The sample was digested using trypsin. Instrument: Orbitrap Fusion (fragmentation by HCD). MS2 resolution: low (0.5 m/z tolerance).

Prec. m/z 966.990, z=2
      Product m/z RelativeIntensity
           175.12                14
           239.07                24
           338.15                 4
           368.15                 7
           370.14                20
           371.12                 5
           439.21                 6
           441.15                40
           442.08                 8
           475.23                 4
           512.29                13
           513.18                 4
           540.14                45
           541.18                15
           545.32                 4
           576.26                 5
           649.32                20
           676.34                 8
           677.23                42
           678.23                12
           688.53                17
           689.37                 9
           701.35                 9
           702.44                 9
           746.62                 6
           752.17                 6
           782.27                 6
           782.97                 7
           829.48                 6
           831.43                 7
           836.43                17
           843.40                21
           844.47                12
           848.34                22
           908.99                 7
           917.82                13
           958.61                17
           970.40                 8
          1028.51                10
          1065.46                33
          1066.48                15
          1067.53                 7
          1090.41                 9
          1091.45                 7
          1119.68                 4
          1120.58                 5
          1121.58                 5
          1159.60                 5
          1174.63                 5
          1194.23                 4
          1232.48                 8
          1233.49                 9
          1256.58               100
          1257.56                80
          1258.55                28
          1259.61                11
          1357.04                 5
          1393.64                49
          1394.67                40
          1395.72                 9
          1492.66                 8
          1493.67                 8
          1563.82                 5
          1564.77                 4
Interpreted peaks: 175.12 [y1 +R], 338.15 [y2 +Y], 475.23 [y3 +H], 576.26 [y4 +T], 843.40 [y7 +PAV], 1028.51 [y9 +GK], 1256.58 [y11 +PM], 1393.64 [y12 +H], 1492.66 [y13 +V], 1563.82 [y14 +A], 782.27 [y14++], 848.34 [y15++ +M], 239.07 [b2 +TH], 370.14 [b3 +M], 441.15 [b4 +A], 540.14 [b5 +V], 677.23 [b6 +H], 1090.41 [b10], 688.53 [y12-H2O++], 512.29 [a5], 649.32 [a6], 371.12 [b3 M+1], 442.08 [b4 M+1], 541.18 [b5 M+1], 678.23 [b6 M+1], 844.47 [y7 M+1], 1091.45 [b10 M+1], 1257.56 [y11 M+1], 1394.67 [y12 M+1], 1493.67 [y13 M+1], 1564.77 [y14 M+1]
Peptide: THMAVHPMGKPAVTHYR
Certainty: 99%
PTMs: none | Elemental formula: C85H133N27O21S2 | Theoretical neutral mass: 1931.9611 Da | Bonds covered: 11 of 16 | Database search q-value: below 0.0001